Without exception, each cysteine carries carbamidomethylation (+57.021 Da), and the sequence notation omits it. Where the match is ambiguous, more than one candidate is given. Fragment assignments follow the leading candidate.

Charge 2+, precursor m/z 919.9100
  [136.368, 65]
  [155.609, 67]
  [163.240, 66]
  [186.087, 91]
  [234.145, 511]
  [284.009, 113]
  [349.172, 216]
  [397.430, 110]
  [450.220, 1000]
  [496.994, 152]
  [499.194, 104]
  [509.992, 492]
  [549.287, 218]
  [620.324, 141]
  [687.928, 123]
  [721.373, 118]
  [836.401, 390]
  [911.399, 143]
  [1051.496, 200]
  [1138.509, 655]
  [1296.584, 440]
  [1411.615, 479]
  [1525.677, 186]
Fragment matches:
450.22 y4
1138.51 y11
234.15 y2
1411.62 y14
1296.58 y13
836.40 y8
549.29 y5
349.17 y3
1051.50 y10
1525.68 y15
911.40 p-NH3++
620.32 y6
721.37 y7
186.09 b2
Putative peptide: ANQNN[Deamidated]GTSSQDTAVTDSK - good, 95%
Modifications: deamidation on N5 | Error: +7.0 ppm | Backbone bonds with an ion: 13 of 17 | Measured neutral mass: 1837.805 Da | Residues whose order the peaks leave open: A1-N2, G6-T7, S9-Q10, S17-K18

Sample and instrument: Taxon: Homo sapiens. MS/MS fragmentation: HCD.